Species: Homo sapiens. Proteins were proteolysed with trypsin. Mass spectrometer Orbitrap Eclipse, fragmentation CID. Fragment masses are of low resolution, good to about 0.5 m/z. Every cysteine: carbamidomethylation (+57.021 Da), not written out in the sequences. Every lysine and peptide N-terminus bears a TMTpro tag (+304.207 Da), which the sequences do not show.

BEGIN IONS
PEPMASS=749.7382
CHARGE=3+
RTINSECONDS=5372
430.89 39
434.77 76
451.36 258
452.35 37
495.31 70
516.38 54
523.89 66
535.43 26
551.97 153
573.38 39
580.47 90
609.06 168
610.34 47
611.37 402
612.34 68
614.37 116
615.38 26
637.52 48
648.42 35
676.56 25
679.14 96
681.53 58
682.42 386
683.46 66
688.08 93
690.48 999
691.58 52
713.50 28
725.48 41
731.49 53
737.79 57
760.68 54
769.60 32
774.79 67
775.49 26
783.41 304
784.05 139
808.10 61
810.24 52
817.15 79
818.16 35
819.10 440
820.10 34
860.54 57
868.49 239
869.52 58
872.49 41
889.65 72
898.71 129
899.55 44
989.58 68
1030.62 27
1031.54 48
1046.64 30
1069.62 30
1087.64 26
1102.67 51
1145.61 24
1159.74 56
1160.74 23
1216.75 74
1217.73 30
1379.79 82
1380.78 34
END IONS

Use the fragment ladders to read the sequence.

The precursor at m/z 749.7382 with charge 3+ has a neutral mass of 2246.193 Da.

Series: y; read from: C-terminus; start: water plus a proton (19.018):
y1 451.36: +432.34 = K(+304.21)
y2 611.37: +160.01 = C(+57.02)
y3 682.42: +71.05 = A
y4 868.49: +186.07 = W
y5 1031.54: +163.05 = Y
y6 1145.61: +114.07 = N
Delta (MH+ - last y): 1101.59 = a gap, not read here

b ions read from the N-terminal end; the starting point is a proton (1.007):
b? 731.49: +730.48 = a gap, not read here
b? 860.54: +129.05 = E
b? 989.58: +129.04 = E
b? 1102.67: +113.09 = L/I
b? 1216.75: +114.08 = N
b? 1379.79: +163.04 = Y

What the steps support is (730.48 Da)EELNYWACK; they leave the rest open. Leu and Ile weigh the same, so both are written L.

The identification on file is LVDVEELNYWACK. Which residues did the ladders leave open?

- [TMTpro]-LVDV: calculated 730.455, observed 730.48
The peptide's calculated mass is 2246.190 Da.

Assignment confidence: high
Explained peaks: 690.48 [b9^2] | 819.10 [b11^2] | 611.37 [y2] | 682.42 [y3] | 783.41 [b10^2] | 451.36 [y1] | 868.49 [y4] | 609.06 [b8^2] | 551.97 [b7^2] | 898.71 [b12^2] | 614.37 [b3-H2O] | 1379.79 [b9] | 434.77 [y4^2] | 1216.75 [b8] | 495.31 [b6^2] | 612.34 [y2 M+1] | 989.58 [b6] | 683.46 [y3 M+1] | 869.52 [y4 M+1] | 860.54 [b5] | 731.49 [b4] | 1102.67 [b7] | 1031.54 [y5] | 573.38 [y6^2] | 452.35 [y1 M+1] | 1380.78 [b9 M+1] | 1217.73 [b8 M+1] | 713.50 [b4-H2O] | 615.38 [b3-H2O M+1] | 1145.61 [y6]